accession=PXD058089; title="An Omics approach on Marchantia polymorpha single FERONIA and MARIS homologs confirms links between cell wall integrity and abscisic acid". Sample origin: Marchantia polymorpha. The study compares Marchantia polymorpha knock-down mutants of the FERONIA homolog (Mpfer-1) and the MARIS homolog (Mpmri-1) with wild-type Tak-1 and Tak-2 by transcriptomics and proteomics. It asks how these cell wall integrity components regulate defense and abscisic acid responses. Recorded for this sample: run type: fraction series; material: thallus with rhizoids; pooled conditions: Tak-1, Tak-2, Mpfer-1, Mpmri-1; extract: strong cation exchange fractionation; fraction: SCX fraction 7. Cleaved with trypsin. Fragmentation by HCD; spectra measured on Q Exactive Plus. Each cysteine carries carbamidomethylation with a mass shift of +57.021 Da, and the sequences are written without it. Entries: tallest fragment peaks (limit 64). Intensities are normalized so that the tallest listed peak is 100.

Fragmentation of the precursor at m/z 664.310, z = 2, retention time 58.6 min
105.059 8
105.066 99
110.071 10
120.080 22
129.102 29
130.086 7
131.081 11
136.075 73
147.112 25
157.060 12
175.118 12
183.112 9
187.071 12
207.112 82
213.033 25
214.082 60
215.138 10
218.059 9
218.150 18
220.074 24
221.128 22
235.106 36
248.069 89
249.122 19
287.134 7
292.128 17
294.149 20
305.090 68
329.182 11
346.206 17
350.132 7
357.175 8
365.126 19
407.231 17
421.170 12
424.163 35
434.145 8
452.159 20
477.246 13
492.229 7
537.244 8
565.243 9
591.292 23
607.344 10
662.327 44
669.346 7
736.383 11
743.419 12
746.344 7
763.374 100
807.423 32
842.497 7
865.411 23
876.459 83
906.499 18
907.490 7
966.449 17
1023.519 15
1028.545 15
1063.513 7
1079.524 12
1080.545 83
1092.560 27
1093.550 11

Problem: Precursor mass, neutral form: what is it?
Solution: The neutral mass is 1326.605 Da, from (m/z − 1.00728) × 2.

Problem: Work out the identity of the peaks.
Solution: 147.112 y1 +K; 218.150 y2 +A; 346.206 y3 +Q; 477.246 y4 +M; 591.292 y5 +N; 662.327 y6 +A; 763.374 y7 +T; 876.459 y8 +L; 1023.519 y9 +F; 1080.545 y10 +G; 248.069 b2 +SC; 305.090 b3 +G; 452.159 b4 +F; 565.243 b5 +L; 129.102 y1-H2O; 130.086 y1-NH3; 329.182 y3-NH3; 746.344 y7-NH3; 1063.513 y10-NH3; 434.145 b4-H2O; 220.074 a2; 424.163 a4; 537.244 a5; 215.138 int. LT; 218.059 int. CG; 287.134 int. TAN; 365.126 int. CGF; 120.080 F immonium

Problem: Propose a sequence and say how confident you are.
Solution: SCGFLTANMQAK
Reliability: high

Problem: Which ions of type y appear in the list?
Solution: y1, y2, y3, y4, y5, y6, y7, y8, y9 and y10.

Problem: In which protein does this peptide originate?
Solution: 4-coumarate--CoA ligase (AXG93_219s1020, A0A176WHW4), residues 365 to 376; the same sequence is also encoded elsewhere (other genes: 1).

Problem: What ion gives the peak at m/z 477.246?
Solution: m/z 477.246, ion y4, the last 4 residues (MQAK), charge 1+.